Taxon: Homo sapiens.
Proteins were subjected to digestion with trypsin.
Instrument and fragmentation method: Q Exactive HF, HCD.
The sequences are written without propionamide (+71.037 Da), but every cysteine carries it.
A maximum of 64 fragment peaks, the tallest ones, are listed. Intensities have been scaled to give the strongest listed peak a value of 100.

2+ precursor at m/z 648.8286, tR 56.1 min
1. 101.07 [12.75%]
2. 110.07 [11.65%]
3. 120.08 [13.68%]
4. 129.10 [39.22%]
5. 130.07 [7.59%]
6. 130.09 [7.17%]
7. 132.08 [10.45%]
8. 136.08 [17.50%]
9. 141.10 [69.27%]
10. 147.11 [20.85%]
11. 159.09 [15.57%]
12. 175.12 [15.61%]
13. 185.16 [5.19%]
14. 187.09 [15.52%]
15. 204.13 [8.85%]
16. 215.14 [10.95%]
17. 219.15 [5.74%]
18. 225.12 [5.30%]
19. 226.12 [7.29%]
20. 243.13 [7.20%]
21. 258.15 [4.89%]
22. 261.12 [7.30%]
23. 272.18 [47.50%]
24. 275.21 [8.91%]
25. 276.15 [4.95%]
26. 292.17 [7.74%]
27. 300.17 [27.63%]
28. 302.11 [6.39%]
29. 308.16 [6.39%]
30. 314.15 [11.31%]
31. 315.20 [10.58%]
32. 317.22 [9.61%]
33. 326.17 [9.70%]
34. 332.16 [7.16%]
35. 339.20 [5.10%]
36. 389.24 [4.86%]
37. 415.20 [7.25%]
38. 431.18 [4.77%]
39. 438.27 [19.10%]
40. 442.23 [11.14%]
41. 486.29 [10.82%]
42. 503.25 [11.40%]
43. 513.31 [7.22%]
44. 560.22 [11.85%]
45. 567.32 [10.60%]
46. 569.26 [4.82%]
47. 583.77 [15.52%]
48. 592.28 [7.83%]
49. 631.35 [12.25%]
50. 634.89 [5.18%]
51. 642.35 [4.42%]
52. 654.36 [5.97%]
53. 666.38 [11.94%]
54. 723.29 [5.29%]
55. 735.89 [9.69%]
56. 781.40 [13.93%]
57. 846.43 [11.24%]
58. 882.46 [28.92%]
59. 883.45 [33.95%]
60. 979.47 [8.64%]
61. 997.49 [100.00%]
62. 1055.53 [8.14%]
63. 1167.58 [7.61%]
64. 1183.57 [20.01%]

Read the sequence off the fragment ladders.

From precursor m/z 648.8286 and charge 2+, the neutral mass comes to 1295.643 Da.

The y ladder begins at 19.018 (water plus a proton) and is read from the C-terminus:
y1 147.11: +128.09 = K
y2 275.21: +128.10 = K
y3 438.27: +163.06 = Y
y4 567.32: +129.05 = E
y5 666.38: +99.06 = V
y6 781.40: +115.02 = D
y7 882.46: +101.06 = T
y8 997.49: +115.03 = D
y9 1183.57: +186.08 = W
Subtract the last y ion from the whole peptide (MH+): 113.08 = L/I

b series from the N-terminal end, starting value H+ (1.007):
b2 300.17: +299.16 = a gap, perhaps L/I + W
b3 415.20: +115.03 = D

Assigned peptide LWDTDVEYKK, theoretical mass 1295.640 Da. Caveat: nothing in these steps tells L from I.

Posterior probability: 0.99
Annotation: 997.49 [y8] | 272.18 [a2] | 129.10 [y1-H2O] | 882.46 [y7] | 300.17 [b2] | 147.11 [y1] | 1183.57 [y9] | 438.27 [y3] | 136.08 [immonium Y] | 159.09 [immonium W] | 583.77 [y9-NH3 2+] | 781.40 [y6] | 666.38 [y5] | 567.32 [y4] | 275.21 [y2] | 979.47 [y8-H2O] | 592.28 [y9 2+] | 292.17 [int(YK)] | 415.20 [b3] | 130.09 [y1-NH3] | 302.11 [int(WD)] | 431.18 [int(DTDV)]